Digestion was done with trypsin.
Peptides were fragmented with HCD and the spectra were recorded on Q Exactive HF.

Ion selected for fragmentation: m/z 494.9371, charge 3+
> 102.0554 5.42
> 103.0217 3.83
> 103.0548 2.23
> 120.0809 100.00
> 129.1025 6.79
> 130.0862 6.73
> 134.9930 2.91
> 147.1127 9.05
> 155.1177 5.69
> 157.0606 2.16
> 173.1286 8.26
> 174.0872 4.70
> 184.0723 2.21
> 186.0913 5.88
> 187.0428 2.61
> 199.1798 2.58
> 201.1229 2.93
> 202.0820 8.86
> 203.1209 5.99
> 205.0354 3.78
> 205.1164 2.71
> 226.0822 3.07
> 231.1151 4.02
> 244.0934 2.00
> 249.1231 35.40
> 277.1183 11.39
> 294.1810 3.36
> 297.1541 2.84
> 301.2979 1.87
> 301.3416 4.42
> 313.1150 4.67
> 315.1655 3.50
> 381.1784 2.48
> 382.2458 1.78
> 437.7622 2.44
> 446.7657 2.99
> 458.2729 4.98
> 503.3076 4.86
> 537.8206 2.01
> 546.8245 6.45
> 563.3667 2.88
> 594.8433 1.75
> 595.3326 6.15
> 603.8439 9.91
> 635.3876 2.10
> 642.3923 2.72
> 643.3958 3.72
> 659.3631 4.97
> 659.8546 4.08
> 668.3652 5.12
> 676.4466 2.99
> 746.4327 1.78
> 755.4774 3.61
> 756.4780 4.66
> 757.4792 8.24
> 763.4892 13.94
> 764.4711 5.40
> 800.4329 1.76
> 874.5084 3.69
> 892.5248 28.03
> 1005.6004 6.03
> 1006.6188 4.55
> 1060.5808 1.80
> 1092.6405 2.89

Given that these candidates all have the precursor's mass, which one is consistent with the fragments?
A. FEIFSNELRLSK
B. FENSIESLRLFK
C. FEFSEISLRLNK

The peptide is FENSIESLRLFK (B). The number of matched b and y ions is 4 for A, 15 for B and 4 for C.

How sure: 99%
Matched peaks:
ion	m/z
imm. E	102.06
imm. F	120.08
y1-H2O	129.10
y1-NH3	130.09
y1	147.11
internal-SI-CO	173.13
internal-NS-CO	174.09
internal-NS-H2O	184.07
internal-SI	201.12
internal-NS	202.08
internal-EN-H2O	226.08
internal-EN	244.09
a2	249.12
b2	277.12
y2	294.18
internal-NSI-H2O	297.15
internal-NSI	315.17
y6++	382.25
y7-H2O++	437.76
y7++	446.77
y8++	503.31
y9-H2O++	537.82
y9++	546.82
y4	563.37
y10-H2O++	594.84
y10-NH3++	595.33
y10++	603.84
y11-H2O++	659.36
y11++	668.37
y5	676.45
y6	763.49
y7-H2O	874.51
y7	892.52
y8	1005.60
y9	1092.64